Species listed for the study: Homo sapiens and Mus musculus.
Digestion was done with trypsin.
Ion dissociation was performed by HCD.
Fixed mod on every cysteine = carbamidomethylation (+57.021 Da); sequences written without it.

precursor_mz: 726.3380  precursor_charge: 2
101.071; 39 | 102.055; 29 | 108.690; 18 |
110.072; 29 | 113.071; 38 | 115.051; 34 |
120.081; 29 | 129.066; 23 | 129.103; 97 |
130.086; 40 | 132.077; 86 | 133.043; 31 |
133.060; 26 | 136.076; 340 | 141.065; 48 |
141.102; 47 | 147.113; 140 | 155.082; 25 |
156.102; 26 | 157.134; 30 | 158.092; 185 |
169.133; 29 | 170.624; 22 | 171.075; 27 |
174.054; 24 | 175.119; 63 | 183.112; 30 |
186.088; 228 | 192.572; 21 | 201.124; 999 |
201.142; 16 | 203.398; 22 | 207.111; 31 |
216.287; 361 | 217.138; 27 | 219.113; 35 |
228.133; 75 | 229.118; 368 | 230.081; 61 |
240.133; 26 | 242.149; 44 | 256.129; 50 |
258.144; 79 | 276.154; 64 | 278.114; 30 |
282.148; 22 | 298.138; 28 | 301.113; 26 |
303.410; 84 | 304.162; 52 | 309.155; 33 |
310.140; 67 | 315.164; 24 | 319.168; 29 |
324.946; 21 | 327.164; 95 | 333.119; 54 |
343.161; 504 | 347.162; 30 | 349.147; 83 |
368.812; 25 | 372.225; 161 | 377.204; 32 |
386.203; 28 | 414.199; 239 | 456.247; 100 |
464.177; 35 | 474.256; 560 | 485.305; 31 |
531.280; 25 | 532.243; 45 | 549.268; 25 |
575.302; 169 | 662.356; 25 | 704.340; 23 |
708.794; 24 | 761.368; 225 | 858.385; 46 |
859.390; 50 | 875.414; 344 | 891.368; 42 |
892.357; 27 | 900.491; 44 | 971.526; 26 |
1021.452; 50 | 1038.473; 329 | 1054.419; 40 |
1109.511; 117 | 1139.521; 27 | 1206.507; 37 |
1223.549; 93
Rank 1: DINAYNGETPTEK
Match probability: 0.99
Elemental formula: C61H94N16O25
Error: +2.6 ppm
Bonds covered: 11 of 12
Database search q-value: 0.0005
Species: Mus musculus
Neutral mass: 1450.661 Da
Annotation: a2 = 201.124; y4 = 474.256; b3 = 343.161; b2 = 229.118; y8 = 875.414; Y immonium = 136.076; y9 = 1038.473; b4 = 414.199; int. NA = 186.088; y7 = 761.368; int. NA-CO = 158.092; y5 = 575.302; y1 = 147.113; y10 = 1109.511; y4-H2O = 456.247; y1-H2O = 129.103; y11 = 1223.549; y2-H2O = 258.144; int. IN = 228.133; y2 = 276.154; y9-NH3 = 1021.452; y8-NH3 iso1 = 859.390; y8-NH3 = 858.385; y1-NH3 = 130.086; int. YNGE = 464.177; y3 = 377.204; int. YN = 278.114; E immonium = 102.055; a4 = 386.203; int. NGE = 301.113; a3 = 315.164; y6 = 704.340